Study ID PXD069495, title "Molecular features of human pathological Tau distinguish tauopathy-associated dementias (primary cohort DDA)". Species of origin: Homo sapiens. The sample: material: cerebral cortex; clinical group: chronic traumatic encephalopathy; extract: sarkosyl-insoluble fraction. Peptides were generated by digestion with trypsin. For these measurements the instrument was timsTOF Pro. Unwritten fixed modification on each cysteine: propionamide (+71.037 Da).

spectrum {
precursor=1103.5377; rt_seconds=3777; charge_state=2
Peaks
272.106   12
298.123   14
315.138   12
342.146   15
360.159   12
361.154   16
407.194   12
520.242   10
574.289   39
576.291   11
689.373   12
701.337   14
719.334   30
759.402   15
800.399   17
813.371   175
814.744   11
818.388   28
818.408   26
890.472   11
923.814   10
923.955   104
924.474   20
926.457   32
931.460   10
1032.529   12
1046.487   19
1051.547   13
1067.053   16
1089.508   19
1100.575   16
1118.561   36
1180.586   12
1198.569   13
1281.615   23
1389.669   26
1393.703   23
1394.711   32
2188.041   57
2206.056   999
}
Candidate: GSSGAPVYVDLAYIPNHCSGK
P(correct): 90%
PTMs: only the fixed ones | Cleavages seen: 6 of 20 | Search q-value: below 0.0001 | Neutral mass: 2205.061 Da | Order not shown by the fragments: G1-A5, P6-Y8, D10-A12, P15-K21
Identified fragments: b5-H2O (342.146), int PVYVD (574.289), b8-H2O (701.337), b8 (719.334), b9-H2O (800.399), y7 (813.371), b9 (818.408), y16^2+ (923.955), y8 (926.457), y9 (1089.508), b14 (1393.703), b14 isotope (1394.711), parent (2206.056)